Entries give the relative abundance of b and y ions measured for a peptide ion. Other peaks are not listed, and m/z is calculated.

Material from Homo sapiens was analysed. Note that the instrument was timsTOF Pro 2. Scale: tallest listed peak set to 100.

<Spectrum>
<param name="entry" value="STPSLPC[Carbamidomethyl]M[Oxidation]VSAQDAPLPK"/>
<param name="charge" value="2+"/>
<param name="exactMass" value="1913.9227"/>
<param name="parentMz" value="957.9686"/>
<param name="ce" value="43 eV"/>
<mass_to_charge>454.302 486.256 525.340 640.366 768.425 926.494</mass_to_charge>
<RelativeIntensity>74.3 100.0 72.8 66.9 78.7 40.4</RelativeIntensity>
<annotation>"y(4)" "b(5)" "y(5)" "y(6)" "y(7)" "y(9)"</annotation>
</Spectrum>

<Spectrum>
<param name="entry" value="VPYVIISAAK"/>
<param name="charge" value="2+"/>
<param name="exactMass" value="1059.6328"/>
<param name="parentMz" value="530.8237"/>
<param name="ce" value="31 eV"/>
<mass_to_charge>289.187 360.192 376.219 459.260 489.303 572.344 602.387 701.456 864.519 961.572</mass_to_charge>
<RelativeIntensity>21.5 100.0 28.3 33.5 54.4 21.0 91.5 84.6 34.4 47.1</RelativeIntensity>
<annotation>"y(3)" "b(3)" "y(4)" "b(4)" "y(5)" "b(5)" "y(6)" "y(7)" "y(8)" "y(9)"</annotation>
</Spectrum>

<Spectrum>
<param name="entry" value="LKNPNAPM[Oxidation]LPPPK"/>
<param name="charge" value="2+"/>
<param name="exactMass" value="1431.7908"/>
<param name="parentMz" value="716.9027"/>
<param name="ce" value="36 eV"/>
<mass_to_charge>242.186 244.166 341.218 356.229 438.271 638.362 698.391 795.443 980.523 995.534 1077.576 1191.619</mass_to_charge>
<RelativeIntensity>38.9 14.7 57.2 100.0 81.4 35.4 57.2 49.1 20.3 48.4 43.5 16.8</RelativeIntensity>
<annotation>"b(2)" "y(2)" "y(3)" "b(3)" "y(4)" "b(6)" "y(6)" "y(7)" "y(9)" "b(9)" "y(10)" "y(11)"</annotation>
</Spectrum>

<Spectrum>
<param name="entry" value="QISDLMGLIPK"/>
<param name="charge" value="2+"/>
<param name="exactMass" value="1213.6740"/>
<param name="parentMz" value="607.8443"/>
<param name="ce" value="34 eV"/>
<mass_to_charge>244.166 357.250 527.355 658.396 771.480 858.439 973.539</mass_to_charge>
<RelativeIntensity>81.2 40.1 78.3 63.8 40.6 100.0 44.4</RelativeIntensity>
<annotation>"y(2)" "y(3)" "y(5)" "y(6)" "y(7)" "b(8)" "y(9)"</annotation>
</Spectrum>

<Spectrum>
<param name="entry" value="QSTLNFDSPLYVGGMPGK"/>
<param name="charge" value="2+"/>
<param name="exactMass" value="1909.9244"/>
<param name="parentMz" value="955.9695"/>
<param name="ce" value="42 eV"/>
<mass_to_charge>301.187 430.230 546.270 645.339 691.341 808.402 893.400 1103.537 1105.571</mass_to_charge>
<RelativeIntensity>100.0 85.8 63.4 44.7 77.7 65.0 75.1 74.1 31.5</RelativeIntensity>
<annotation>"y(3)" "b(4)" "y(6)" "y(7)" "b(6)" "y(8)" "b(8)" "b(10)" "y(11)"</annotation>
</Spectrum>

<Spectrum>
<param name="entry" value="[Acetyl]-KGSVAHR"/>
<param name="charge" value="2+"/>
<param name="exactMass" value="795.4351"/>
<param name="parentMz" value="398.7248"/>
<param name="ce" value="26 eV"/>
<mass_to_charge>312.178 315.166 383.215 414.235 482.283 569.315 622.331 626.337</mass_to_charge>
<RelativeIntensity>21.3 16.1 100.0 5.2 22.9 4.6 11.3 69.6</RelativeIntensity>
<annotation>"y(2)" "b(3)" "y(3)" "b(4)" "y(4)" "y(5)" "b(6)" "y(6)"</annotation>
</Spectrum>

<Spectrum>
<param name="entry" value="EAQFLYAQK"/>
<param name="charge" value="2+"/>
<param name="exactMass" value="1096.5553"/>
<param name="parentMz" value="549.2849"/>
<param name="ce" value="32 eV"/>
<mass_to_charge>329.146 346.208 476.214 509.272 622.356 752.361 769.424 823.398 897.483</mass_to_charge>
<RelativeIntensity>45.2 35.4 32.0 100.0 47.2 32.3 33.7 26.2 20.3</RelativeIntensity>
<annotation>"b(3)" "y(3)" "b(4)" "y(4)" "y(5)" "b(6)" "y(6)" "b(7)" "y(7)"</annotation>
</Spectrum>

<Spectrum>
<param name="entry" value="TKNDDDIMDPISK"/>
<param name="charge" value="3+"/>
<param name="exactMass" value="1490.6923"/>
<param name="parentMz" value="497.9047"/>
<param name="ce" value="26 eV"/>
<mass_to_charge>345.678 347.229 444.282 459.220 559.309 574.247 574.761 689.274 690.349 695.830 802.358 803.433 933.398</mass_to_charge>
<RelativeIntensity>39.3 32.0 34.3 31.5 50.2 16.2 33.0 100.0 44.2 13.2 26.9 11.7 37.3</RelativeIntensity>
<annotation>"y(6)^2+" "y(3)" "y(4)" "b(4)" "y(5)" "b(5)" "y(10)^2+" "b(6)" "y(6)" "y(12)^2+" "b(7)" "y(7)" "b(8)"</annotation>
</Spectrum>

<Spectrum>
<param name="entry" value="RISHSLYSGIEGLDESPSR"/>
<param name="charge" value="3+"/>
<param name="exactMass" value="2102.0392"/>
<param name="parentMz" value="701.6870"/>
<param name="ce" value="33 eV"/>
<mass_to_charge>262.151 359.204 429.235 446.236 495.230 501.262 557.804 575.278 581.315 622.325 650.836 690.305 694.399 705.331 803.389 829.413 860.411 873.918 917.434 944.495 989.453 1001.516 1159.559</mass_to_charge>
<RelativeIntensity>38.1 100.0 78.7 56.6 56.6 58.7 44.8 28.1 51.6 53.0 58.3 72.3 35.2 34.9 28.5 54.1 24.2 29.5 32.0 35.2 11.4 31.7 32.7</RelativeIntensity>
<annotation>"y(2)" "y(3)" "b(7)^2+" "y(4)" "y(9)^2+" "b(9)^2+" "b(10)^2+" "y(5)" "b(5)" "b(11)^2+" "b(12)^2+" "y(6)" "b(6)" "y(13)^2+" "y(7)" "b(15)^2+" "y(8)" "y(16)^2+" "y(17)^2+" "b(8)" "y(9)" "b(9)" "y(11)"</annotation>
</Spectrum>